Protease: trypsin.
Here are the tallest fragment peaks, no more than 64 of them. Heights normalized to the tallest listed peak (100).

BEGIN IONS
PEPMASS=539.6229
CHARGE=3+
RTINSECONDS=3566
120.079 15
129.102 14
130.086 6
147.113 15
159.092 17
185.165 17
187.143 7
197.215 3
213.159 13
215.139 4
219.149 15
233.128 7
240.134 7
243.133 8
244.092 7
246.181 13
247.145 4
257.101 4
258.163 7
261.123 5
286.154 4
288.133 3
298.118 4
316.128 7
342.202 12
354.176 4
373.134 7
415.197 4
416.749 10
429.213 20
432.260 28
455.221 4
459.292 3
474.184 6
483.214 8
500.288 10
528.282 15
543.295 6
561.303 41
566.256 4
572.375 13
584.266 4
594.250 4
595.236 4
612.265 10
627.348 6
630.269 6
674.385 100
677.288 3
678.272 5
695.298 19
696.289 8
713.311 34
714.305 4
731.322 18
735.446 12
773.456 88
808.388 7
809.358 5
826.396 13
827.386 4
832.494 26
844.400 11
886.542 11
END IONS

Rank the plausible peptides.
EKNEETIVLEWVK
Posterior probability: 0.99

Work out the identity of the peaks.
129.102 (y1-H2O), 130.086 (y1-NH3), 147.113 (y1), 159.092 (Imm-W), 185.165 (internal-IV-CO), 187.143 (internal-TI-CO), 213.159 (internal-IV), 215.139 (internal-TI), 240.134 (b2-H2O), 243.133 (internal-LE), 244.092 (internal-NE), 246.181 (y2), 286.154 (internal-WV), 288.133 (internal-EW-CO), 298.118 (internal-EW-H2O), 316.128 (internal-EW), 342.202 (internal-VLE), 354.176 (b3-H2O), 373.134 (internal-NEE), 415.197 (internal-EWV), 429.213 (internal-LEW), 432.260 (y3), 474.184 (internal-NEET), 528.282 (internal-VLEW), 543.295 (y4-H2O), 561.303 (y4), 612.265 (b5-H2O), 630.269 (b5), 674.385 (y5), 713.311 (b6-H2O), 731.322 (b6), 773.456 (y6), 826.396 (b7-H2O), 844.400 (b7), 886.542 (y7)

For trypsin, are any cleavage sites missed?
Uncut after K2; total 1.

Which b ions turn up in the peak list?
b5, b6 and b7.

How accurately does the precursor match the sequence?
Using the theoretical m/z of 539.6225, one obtains an error of +0.7 ppm.

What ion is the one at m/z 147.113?
At m/z 147.113: y1, corresponding to the last residue (K), charge 1+.